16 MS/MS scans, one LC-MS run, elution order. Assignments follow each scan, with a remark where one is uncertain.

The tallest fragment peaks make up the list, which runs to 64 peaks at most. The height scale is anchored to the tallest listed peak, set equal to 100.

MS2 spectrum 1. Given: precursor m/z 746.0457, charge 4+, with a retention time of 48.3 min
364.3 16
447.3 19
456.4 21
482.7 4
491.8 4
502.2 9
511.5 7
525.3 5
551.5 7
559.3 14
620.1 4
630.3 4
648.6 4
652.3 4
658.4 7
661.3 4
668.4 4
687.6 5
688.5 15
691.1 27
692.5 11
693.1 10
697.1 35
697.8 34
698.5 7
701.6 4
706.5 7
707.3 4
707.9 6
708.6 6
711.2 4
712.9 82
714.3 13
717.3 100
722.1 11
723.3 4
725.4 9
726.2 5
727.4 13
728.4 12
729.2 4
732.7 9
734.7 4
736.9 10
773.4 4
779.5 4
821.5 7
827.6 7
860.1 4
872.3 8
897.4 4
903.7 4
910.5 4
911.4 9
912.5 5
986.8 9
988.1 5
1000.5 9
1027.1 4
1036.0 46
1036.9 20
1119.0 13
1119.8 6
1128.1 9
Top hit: no peptide assigned
Neutral mass: 2980.154 Da

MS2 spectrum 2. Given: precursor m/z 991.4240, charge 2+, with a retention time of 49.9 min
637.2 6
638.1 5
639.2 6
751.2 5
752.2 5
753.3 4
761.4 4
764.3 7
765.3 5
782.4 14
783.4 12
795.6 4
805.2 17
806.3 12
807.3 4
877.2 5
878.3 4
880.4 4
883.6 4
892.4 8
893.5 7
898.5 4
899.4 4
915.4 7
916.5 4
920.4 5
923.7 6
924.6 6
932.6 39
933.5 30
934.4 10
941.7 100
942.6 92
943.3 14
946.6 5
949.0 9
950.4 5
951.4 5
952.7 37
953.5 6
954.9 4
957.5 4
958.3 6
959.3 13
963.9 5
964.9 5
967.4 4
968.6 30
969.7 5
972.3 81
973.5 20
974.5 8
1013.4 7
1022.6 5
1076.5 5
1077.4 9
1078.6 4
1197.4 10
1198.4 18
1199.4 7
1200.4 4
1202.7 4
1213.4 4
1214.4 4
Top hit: LYDSVSSTDGEDS[+79.9663]LERK at M+1
Probability correct: 50%
Could also be: LYDSVSS[+79.9663]TDGEDSLERK at M+1 - 5%; LYDSVS[+79.9663]STDGEDSLERK at M+1 - 5%; something unlisted - 40%
Neutral mass: 1980.833 Da (M+1 peak)
Matched peaks, assuming the first:
a_6: 637.2
y_8-H3PO4: 915.4
y_8-H3PO4 M+1: 916.5
parent-H3PO4^2: 941.7
b_9-H2O: 950.4
b_9: 968.6
b_9 M+1: 969.7
y_8: 1013.4

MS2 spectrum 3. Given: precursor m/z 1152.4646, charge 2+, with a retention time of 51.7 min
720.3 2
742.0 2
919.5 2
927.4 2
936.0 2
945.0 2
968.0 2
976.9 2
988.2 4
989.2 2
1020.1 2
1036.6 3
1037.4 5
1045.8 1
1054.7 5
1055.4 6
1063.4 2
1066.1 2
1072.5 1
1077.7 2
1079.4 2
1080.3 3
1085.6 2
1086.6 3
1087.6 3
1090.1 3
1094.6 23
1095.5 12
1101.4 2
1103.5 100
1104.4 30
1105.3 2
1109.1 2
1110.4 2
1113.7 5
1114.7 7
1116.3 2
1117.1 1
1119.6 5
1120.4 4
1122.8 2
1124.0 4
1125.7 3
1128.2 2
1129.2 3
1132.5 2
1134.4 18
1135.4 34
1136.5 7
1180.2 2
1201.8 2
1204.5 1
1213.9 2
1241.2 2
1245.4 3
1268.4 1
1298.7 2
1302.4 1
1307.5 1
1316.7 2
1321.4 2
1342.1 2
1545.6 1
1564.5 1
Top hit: MVS[+79.9663]SEGSTESEHLEGMEAGQK at M+1
Probability correct: 25%
Could also be: MVSS[+79.9663]EGSTESEHLEGMEAGQK at M+1 - 25%; MVSSEGS[+79.9663]TESEHLEGMEAGQK at M+1 - 15%; MVSSEGSTES[+79.9663]EHLEGMEAGQK at M+1 - 10%; something unlisted - 25%
Neutral mass: 2302.915 Da (M+1 peak)
Matched peaks, assuming the first:
y_20^2: 1086.6

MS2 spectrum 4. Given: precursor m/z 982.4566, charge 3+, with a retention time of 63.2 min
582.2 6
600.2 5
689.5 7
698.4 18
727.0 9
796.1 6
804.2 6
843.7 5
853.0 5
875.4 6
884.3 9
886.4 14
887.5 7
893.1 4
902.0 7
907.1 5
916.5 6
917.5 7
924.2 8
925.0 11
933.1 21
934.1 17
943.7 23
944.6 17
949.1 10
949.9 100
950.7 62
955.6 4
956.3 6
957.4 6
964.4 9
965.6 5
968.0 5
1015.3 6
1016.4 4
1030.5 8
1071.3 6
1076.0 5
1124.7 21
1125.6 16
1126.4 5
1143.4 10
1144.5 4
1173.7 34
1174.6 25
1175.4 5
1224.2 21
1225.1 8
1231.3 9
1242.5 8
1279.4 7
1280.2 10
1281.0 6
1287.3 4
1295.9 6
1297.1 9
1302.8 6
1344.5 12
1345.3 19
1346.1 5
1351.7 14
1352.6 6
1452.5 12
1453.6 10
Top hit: PC[+57.0215]LQTPVTSERGS[+79.9663]PIVQEPEEASEPK
Probability correct: 75%
Could also be: PC[+57.0215]LQTPVTS[+79.9663]ERGSPIVQEPEEASEPK - 10%; PC[+57.0215]LQTPVT[+79.9663]SERGSPIVQEPEEASEPK - 10%
Protein's organism: Mus musculus | Neutral mass: 2944.348 Da
Matched peaks, assuming the first:
b_5-H2O: 582.2
b_5: 600.2
b_13-H3PO4^2: 698.4
y_13^2: 727.0
y_8: 886.4
y_8 M+1: 887.5
b_16^2: 902.0
parent-H3PO4^3: 949.9
y_9: 1015.3
y_9 M+1: 1016.4
y_21-H3PO4^2 or y_20^2: 1124.7
y_10: 1143.4
y_10 M+1: 1144.5
y_21^2: 1173.7
y_22^2: 1224.2
y_11: 1242.5
b_23^2: 1287.3
y_24-H3PO4^2: 1295.9
b_24-H3PO4^2: 1302.8
y_24^2: 1344.5
b_24^2: 1351.7
y_13: 1452.5
y_13 M+1: 1453.6

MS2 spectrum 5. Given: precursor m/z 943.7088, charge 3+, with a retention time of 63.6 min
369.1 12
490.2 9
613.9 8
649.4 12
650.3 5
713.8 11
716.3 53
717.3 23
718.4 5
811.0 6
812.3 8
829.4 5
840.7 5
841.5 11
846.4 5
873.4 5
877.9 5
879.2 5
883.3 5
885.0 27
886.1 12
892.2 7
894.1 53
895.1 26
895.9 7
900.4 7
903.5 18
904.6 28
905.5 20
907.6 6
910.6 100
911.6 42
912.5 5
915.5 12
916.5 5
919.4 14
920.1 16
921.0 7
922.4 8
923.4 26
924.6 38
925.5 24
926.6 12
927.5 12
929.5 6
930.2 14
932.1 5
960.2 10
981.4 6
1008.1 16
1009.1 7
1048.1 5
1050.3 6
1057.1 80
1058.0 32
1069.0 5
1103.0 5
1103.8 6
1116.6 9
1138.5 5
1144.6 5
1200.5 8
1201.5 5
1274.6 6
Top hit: DGEQS[+79.9663]PSEAS[+79.9663]PSAQAGPENIPEPMSR at M+1
Probability correct: 80%
Could also be: DGEQS[+79.9663]PSEASPS[+79.9663]AQAGPENIPEPMSR at M+1 - 5%
Protein's organism: Mus musculus | Neutral mass: 2828.105 Da (M+1 peak)
Matched peaks, assuming the first:
y_4: 490.2
y_11^2: 613.9
y_12^2: 649.4
y_13^2: 713.8
y_6: 716.3
b_8-H3PO4: 812.3
y_7: 829.4
b_9-H3PO4: 883.3
b_8-H2O: 892.2
parent-H3PO4^3: 910.6
y_17-H2O^2: 915.5
y_17^2: 924.6
y_18^2: 960.2
b_9: 981.4
b_20-H3PO4^2: 1008.1
b_10-H3PO4: 1050.3
b_20^2: 1057.1
y_21^2: 1116.6

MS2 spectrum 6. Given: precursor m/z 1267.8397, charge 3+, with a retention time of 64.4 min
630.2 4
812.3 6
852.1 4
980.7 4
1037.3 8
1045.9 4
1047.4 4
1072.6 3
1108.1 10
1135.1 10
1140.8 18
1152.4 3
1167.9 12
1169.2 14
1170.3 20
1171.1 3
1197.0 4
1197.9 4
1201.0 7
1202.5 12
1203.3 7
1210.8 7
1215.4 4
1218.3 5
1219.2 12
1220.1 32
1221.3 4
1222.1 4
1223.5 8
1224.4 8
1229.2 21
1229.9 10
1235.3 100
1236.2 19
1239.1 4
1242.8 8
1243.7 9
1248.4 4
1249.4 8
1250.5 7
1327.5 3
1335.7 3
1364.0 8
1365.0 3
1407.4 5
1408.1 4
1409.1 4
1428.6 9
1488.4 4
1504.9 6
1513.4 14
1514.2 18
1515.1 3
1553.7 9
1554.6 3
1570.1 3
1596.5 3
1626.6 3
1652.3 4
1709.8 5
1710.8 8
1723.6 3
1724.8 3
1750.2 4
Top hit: NST[+79.9663]PS[+79.9663]EPDSGQGPPAEEEEGEEEAAKEEAEAQGVR at M+1
Probability correct: 25%
Could also be: NS[+79.9663]TPS[+79.9663]EPDSGQGPPAEEEEGEEEAAKEEAEAQGVR at M+1 - 15%; NS[+79.9663]T[+79.9663]PSEPDSGQGPPAEEEEGEEEAAKEEAEAQGVR at M+1 - 15%; HGRQGYEEEEDDDDDDGDDDSTEHVHQAHRHR - 5%; something unlisted - 40%
Neutral mass: 3800.497 Da (M+1 peak)
Matched peaks, assuming the first:
y_31^3: 1108.1
parent-H3PO4^3: 1235.3
y_23^2: 1242.8
y_29^2: 1513.4
y_32^2: 1709.8

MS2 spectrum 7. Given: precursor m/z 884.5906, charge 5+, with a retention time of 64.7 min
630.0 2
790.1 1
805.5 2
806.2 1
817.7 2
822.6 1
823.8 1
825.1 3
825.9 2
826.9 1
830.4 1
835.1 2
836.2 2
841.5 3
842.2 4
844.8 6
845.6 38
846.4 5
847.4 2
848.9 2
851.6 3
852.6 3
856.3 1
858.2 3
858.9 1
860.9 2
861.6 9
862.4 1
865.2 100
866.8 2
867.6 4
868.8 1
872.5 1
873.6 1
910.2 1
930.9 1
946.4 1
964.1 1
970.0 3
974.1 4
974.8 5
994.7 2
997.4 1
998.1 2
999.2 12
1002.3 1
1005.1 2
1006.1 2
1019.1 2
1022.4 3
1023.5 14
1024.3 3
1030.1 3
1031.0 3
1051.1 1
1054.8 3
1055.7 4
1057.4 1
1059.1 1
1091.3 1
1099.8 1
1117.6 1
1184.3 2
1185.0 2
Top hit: none found
Neutral mass: 4417.917 Da

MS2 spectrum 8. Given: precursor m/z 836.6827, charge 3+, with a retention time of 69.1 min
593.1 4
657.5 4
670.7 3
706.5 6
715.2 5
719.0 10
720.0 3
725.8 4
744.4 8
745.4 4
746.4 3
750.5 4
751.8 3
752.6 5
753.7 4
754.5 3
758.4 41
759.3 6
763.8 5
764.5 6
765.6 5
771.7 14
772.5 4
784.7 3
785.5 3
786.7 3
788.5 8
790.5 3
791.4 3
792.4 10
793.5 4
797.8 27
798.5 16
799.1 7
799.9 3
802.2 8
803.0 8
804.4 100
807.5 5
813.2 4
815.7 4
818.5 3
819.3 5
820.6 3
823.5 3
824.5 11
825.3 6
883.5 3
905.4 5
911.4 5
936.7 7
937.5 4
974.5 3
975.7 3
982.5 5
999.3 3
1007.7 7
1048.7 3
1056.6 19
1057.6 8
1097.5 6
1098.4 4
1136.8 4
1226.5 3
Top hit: S[+79.9663]KTPPSNLS[+79.9663]PIEDAS[+79.9663]PTEELR
Probability correct: 45%
Could also be: SKT[+79.9663]PPSNLS[+79.9663]PIEDAS[+79.9663]PTEELR - 35%; S[+79.9663]KTPPSNLS[+79.9663]PIEDASPT[+79.9663]EELR - 5%; SKTPPS[+79.9663]NLS[+79.9663]PIEDAS[+79.9663]PTEELR - 5%
Protein's organism: Mus musculus | Neutral mass: 2507.026 Da
Matched peaks, assuming the first:
b_11-H3PO4^2: 593.1
b_12-H3PO4^2: 657.5
y_12^2: 719.0
y_6: 744.4
y_6 M+1: 745.4
b_14-H3PO4^2: 750.5
b_7: 792.4
b_7 M+1: 793.5
parent-H3PO4^3: 804.4
b_8-H3PO4: 807.5
b_8: 905.4
y_7: 911.4
b_9-H3PO4: 974.5
y_8: 982.5
y_18^2: 1056.6
y_9: 1097.5
y_9 M+1: 1098.4
y_10: 1226.5

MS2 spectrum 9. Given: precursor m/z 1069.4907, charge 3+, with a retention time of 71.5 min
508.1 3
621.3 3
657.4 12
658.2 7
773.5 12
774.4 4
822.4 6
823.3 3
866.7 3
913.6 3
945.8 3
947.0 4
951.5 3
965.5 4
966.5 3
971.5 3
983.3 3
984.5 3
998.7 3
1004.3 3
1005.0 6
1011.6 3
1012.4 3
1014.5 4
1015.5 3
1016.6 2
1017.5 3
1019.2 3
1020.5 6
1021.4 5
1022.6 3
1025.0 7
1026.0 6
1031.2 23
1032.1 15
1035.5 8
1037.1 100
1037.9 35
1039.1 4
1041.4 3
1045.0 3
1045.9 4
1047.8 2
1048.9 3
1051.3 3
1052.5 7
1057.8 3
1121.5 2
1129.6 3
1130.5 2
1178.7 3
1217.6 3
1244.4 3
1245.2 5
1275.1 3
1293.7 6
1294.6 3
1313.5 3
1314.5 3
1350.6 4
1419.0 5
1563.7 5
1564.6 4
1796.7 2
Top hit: ASVLHITENGPTEVDYS[+79.9663]PSDIQDSSLSHK
Probability correct: 80%
Could also be: ASVLHITENGPT[+79.9663]EVDYSPSDIQDSSLSHK - 5%; something unlisted - 15%
Protein's organism: Mus musculus | Neutral mass: 3205.450 Da
Matched peaks, assuming the first:
b_6: 621.3
y_14^2: 822.4
b_18-H3PO4^2: 947.0
b_9: 965.5
y_9: 1014.5
y_9 M+1: 1015.5
parent-H3PO4^3: 1037.1
b_20-H3PO4^2: 1047.8
y_20^2: 1121.5
y_21^2: 1178.7
b_22^2: 1217.6
b_23^2: 1275.1
y_23^2: 1293.7
b_15: 1563.7
b_15 M+1: 1564.6

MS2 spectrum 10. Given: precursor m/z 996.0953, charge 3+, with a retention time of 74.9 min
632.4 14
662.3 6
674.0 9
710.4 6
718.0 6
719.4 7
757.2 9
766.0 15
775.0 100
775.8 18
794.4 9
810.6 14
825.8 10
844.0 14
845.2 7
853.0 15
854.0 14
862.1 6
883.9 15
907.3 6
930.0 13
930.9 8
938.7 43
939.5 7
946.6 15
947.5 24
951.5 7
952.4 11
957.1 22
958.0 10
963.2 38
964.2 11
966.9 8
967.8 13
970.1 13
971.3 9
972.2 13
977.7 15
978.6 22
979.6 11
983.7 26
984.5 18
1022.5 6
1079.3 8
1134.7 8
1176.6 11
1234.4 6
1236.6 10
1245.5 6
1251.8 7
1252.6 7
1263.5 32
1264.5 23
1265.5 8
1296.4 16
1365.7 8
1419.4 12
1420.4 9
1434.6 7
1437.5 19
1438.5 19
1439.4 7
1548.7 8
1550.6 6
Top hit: SNS[+79.9663]FSDEREFSAPSTPTGTLEFAGGDAK at M+1
Probability correct: 35%
Could also be: SNSFS[+79.9663]DEREFSAPSTPTGTLEFAGGDAK at M+1 - 25%; S[+79.9663]NSFSDEREFSAPSTPTGTLEFAGGDAK at M+1 - 25%; something unlisted - 15%
Protein's organism: Mus musculus | Neutral mass: 2985.264 Da (M+1 peak)
Matched peaks, assuming the first:
y_13^2: 632.4
y_14-H2O^2: 674.0
y_16-H2O^2: 766.0
y_16^2: 775.0
y_8: 794.4
y_17^2: 810.6
b_15-H2O^2: 853.0
y_9: 907.3
parent-H3PO4^3: 963.2
y_27^3: 966.9
y_22^2: 1134.7
b_22^2: 1234.4
y_13-H2O: 1245.5
y_13: 1263.5
y_13 M+1: 1264.5
y_15-NH3: 1434.6
b_12: 1437.5
b_12 M+1: 1438.5
y_16: 1548.7

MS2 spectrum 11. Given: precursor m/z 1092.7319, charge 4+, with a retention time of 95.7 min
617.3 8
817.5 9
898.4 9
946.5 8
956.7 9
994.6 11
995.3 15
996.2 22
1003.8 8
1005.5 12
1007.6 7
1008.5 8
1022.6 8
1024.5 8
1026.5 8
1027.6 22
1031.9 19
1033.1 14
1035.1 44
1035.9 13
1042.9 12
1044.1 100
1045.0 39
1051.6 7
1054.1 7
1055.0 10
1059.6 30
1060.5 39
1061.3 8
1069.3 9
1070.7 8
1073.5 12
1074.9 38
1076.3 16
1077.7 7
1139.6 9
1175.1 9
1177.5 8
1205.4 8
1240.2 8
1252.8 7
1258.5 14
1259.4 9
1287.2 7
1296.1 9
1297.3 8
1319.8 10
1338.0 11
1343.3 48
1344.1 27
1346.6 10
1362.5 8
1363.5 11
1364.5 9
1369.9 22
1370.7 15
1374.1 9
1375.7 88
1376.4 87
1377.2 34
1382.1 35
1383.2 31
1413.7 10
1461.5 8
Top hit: unidentified
Neutral mass: 4366.898 Da

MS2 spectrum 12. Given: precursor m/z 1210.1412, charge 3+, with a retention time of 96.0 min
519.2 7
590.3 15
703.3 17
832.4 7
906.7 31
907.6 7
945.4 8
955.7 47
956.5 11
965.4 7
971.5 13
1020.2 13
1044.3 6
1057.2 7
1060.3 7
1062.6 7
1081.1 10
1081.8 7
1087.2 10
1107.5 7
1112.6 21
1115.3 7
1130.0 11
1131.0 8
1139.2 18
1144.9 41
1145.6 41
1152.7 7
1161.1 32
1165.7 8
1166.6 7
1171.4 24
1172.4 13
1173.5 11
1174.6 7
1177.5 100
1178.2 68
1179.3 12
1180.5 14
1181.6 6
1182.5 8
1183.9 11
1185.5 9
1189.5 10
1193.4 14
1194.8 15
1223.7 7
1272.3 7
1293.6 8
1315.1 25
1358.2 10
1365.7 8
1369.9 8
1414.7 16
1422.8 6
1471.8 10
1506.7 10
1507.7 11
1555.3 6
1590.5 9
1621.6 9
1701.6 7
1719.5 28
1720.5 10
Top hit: LDDAHS[+79.9663]LGS[+79.9663]GAGEGYEPIS[+79.9663]DDELDEILAGDAEK
Probability correct: 98%
Monoisotopic mass: 3627.4104 Da | Protein's organism: Mus musculus | Neutral mass: 3627.402 Da | Order not fixed by the main ion series: L1-L7, G8-G12, G14-Y15, P17-I18, S19-L23, E25-I26, G29-K33
Matched peaks:
y_5: 519.2
y_6: 590.3
y_7: 703.3
b_7: 832.4
y_16^2 or y_17-H3PO4^2: 906.7
y_9: 945.4
y_17^2: 955.7
b_18^2: 965.4
y_18^2: 1020.2
b_20-H3PO4^2: 1057.2
y_10: 1060.3
y_20-H3PO4^2: 1081.1
b_21-H3PO4^2: 1115.3
y_20^2: 1130.0
y_21-H3PO4^2: 1145.6
parent-H3PO4^3: 1177.5
y_21-H2O^2: 1185.5
y_21^2: 1194.8
b_13-H3PO4: 1272.3
b_24-H3PO4^2: 1293.6
b_25-H3PO4^2: 1358.2
b_26-H3PO4^2: 1414.7
b_28-H3PO4^2: 1506.7
b_15: 1590.5
b_16-H3PO4: 1621.6
b_16-H2O: 1701.6
b_16: 1719.5
b_16 M+1: 1720.5

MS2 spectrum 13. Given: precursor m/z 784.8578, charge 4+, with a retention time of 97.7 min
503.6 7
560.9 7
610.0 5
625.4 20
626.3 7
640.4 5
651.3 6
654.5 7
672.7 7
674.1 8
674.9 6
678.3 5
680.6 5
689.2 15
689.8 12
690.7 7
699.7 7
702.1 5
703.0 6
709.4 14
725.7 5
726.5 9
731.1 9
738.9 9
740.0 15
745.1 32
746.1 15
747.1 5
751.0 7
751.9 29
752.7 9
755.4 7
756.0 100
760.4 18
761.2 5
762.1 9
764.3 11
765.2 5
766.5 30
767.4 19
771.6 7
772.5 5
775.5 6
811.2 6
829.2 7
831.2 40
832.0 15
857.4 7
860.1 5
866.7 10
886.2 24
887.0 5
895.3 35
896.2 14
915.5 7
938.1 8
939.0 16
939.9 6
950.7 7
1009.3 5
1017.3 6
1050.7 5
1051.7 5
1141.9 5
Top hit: no confident match
Neutral mass: 3135.402 Da

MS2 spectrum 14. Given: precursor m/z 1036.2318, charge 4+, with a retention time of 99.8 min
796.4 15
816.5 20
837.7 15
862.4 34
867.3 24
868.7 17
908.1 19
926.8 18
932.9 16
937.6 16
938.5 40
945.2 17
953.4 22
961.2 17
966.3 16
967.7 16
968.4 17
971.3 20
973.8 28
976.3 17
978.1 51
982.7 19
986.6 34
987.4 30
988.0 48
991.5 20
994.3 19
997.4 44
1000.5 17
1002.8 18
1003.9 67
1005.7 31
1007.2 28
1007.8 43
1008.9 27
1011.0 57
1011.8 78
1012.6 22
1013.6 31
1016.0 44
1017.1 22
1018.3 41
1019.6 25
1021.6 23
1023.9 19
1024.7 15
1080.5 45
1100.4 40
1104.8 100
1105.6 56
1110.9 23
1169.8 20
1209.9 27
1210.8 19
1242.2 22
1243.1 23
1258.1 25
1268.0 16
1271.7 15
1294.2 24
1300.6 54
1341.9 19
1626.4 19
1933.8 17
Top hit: ASNSLIS[+79.9663]GLSQDEEDPPLPPTPMNSLVDEC[+57.0215]PLDQGLPK at M+1
Probability correct: 10%
Could also be: ASNS[+79.9663]LISGLSQDEEDPPLPPTPMNSLVDEC[+57.0215]PLDQGLPK at M+1 - 10%; AS[+79.9663]NSLISGLSQDEEDPPLPPTPMNSLVDEC[+57.0215]PLDQGLPK at M+1 - 5%; ASNSLISGLS[+79.9663]QDEEDPPLPPTPMNSLVDEC[+57.0215]PLDQGLPK at M+1 - 5%; something unlisted - 70%
Neutral mass: 4140.898 Da (M+1 peak)
Matched peaks, assuming the first:
y_8: 867.3
parent-H3PO4^4: 1011.8
b_19^2: 1016.0
y_20^2: 1104.8
y_22^2: 1209.9
y_23^2: 1258.1
y_11: 1271.7
b_18: 1933.8

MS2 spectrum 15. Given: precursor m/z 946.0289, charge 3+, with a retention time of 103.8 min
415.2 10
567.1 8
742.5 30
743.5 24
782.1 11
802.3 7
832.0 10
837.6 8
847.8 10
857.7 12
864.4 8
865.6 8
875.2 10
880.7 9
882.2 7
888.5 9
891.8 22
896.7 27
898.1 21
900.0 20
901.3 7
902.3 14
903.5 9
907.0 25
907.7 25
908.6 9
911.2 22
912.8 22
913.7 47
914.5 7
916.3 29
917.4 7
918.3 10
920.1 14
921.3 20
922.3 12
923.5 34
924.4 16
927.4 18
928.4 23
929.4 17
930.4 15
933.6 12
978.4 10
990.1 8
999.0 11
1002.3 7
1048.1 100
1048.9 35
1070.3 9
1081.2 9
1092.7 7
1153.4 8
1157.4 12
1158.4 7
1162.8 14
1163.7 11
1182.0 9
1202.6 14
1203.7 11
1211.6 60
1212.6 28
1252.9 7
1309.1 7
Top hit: DLWPMVS[+79.9663]PEDTQSLSFSEES[+79.9663]PS[+79.9663]K
Probability correct: 20%
Could also be: DLWPMVS[+79.9663]PEDTQSLSFS[+79.9663]EES[+79.9663]PSK - 20%; DLWPMVS[+79.9663]PEDTQSLS[+79.9663]FSEES[+79.9663]PSK - 10%; DLWPMVSPEDTQS[+79.9663]LSFSEES[+79.9663]PS[+79.9663]K - 5%; something unlisted - 45%
Neutral mass: 2835.065 Da
Matched peaks, assuming the first:
b_3: 415.2
b_6: 742.5
y_14-H3PO4^2: 802.3
parent-H3PO4^3: 913.7
y_15^2: 916.3
y_7: 923.5
y_7 M+1: 924.4
y_17-H3PO4^2: 999.0
y_17^2: 1048.1
y_8: 1070.3
b_19-H3PO4^2: 1081.2
y_9: 1157.4
y_9 M+1: 1158.4
y_19^2 or y_20-H3PO4^2: 1162.8
y_20^2: 1211.6
b_21-H2O^2: 1252.9

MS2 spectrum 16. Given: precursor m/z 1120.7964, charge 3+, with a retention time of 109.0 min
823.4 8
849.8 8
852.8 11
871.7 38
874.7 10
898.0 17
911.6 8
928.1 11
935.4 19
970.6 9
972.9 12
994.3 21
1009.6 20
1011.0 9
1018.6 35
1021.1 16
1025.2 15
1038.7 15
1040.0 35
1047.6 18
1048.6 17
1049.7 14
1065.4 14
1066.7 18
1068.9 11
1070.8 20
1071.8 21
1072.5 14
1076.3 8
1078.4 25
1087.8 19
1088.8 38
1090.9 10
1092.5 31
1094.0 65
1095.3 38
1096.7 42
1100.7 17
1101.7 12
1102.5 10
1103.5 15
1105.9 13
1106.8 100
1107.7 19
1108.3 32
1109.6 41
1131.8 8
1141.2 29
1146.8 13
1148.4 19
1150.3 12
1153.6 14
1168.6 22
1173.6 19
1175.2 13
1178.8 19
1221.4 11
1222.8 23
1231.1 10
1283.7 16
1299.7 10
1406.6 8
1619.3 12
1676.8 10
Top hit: EDDSEGEESEEEEEGEEEGSESESRSVKVK at M+1
Probability correct: 50%
Could also be: SDFTHLAEHAC[+57.0215]C[+57.0215]FSEASESSLDEATKDC[+57.0215]R - 10%; something unlisted - 40%
Neutral mass: 3359.367 Da (M+1 peak)
Matched peaks, assuming the first:
b_20^2: 1106.8
y_23^2: 1299.7

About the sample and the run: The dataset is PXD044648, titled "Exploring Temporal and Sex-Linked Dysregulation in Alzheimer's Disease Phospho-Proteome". This one is from Mus musculus. Global hippocampal phosphoproteome profiling of the 5XFAD familial Alzheimer's disease mouse model versus wild-type mice across three ages (three, six and nine months) with equal numbers of males and females. These runs belong to the nine-month time point. Hippocampus lysed in 2% SDS with protease/phosphatase inhibitors, FASP digestion with LysC/trypsin, C18 desalting, TiO2 phosphopeptide enrichment; 300 ng injected, randomized; NanoAcquity UPLC with Orbitrap Elite LC-MS/MS. Conditions of this sample: material: hippocampus; time: 9 months of age; extract: TiO2-enriched phosphopeptides. Proteins were cut into peptides with trypsin. The measurements used LTQ Orbitrap Elite as the mass spectrometer and CID for fragmentation. Fragment tolerance: 0.5 m/z.